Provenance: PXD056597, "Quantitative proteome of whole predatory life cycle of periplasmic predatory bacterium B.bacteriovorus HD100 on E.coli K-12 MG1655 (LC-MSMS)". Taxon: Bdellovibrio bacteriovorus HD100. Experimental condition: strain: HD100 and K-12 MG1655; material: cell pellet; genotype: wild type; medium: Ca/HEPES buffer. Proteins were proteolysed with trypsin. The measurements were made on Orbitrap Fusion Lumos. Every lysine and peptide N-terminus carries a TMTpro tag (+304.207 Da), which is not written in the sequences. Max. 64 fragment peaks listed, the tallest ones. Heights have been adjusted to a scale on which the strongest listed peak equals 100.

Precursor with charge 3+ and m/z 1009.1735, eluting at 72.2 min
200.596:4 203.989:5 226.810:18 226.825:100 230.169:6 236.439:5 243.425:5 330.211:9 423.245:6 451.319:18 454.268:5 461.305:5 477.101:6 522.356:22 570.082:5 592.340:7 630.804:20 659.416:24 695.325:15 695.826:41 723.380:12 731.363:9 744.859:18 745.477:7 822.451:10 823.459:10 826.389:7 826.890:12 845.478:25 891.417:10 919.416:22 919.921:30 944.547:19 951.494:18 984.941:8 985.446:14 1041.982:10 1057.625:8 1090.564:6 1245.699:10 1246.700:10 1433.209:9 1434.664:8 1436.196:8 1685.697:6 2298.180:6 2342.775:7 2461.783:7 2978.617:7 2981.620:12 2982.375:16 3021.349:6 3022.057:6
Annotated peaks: 451.319 = y1 +K | 522.356 = y2 +A | 659.416 = y3 +H | 330.211 = y3^2 | 845.478 = y5 +GE | 423.245 = y5^2 | 944.547 = y6 +V | 1057.625 = y7 +I | 1245.699 = y9 +GM | 461.305 = b2 +GV | 592.340 = b3 +M | 723.380 = b4 +M | 822.451 = b5 +V | 951.494 = b6 +E | 630.804 = b9^2 +HGD | 695.325 = b10^2 +E | 744.859 = b11^2 +V | 826.389 = b12^2 +Y | 919.416 = b14^2 +EG | 984.941 = b15^2 +M | 826.890 = b12^2+i | 919.921 = b14^2+i | 985.446 = b15^2+i | 1246.700 = y9+i
Candidate: GVMMVEHGDEVYEGMIVGEHAK - confident, 99%
Molecular formula: C119[13C]14H211N29[15N]4O40S3; Calculated mass: 3024.5004 Da; Mass error: -0.6 ppm; Share of listed intensity explained: 50%; Bond coverage: 17 of 21; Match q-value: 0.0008; Protein's organism: Bdellovibrio bacteriovorus; Measured neutral mass: 3024.499 Da